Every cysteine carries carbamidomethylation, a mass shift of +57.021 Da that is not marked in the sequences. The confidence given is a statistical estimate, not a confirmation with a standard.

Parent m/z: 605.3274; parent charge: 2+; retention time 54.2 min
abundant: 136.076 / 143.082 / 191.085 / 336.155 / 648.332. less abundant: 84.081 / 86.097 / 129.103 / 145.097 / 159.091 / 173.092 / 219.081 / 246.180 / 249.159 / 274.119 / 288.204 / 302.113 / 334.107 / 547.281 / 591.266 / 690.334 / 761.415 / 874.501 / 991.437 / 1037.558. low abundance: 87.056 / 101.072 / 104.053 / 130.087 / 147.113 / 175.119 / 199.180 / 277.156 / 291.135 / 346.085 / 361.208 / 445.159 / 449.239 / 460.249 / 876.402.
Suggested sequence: TAYLITSGDLR
Est. probability: 65%
Runners-up: TAYIITSGDLR, 30%
I/L variants: identical fragment masses.
Identified fragments for the first candidate:
imm L/I	86.10
imm Y	136.08
a2	145.10
b2	173.09
y1	175.12
internal YL-CO	249.16
internal YL	277.16
y2	288.20
b3	336.16
b4	449.24
y4	460.25
y5	547.28
y6	648.33
y7	761.42
y8	874.50
y9	1037.56
Likely co-fragmented peptide: SMDWVDDDVK, 2+, precursor 605.26. Ions: y1 147.11, b2 219.08, y2 246.18, b3 334.11, y3 361.21, y5 591.27, y6 690.33, y8 991.44

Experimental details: This sample is of Microbacterium sp. origin. Sample details: strain: HG3. Digestion protease: trypsin. Source instrument: Q Exactive HF.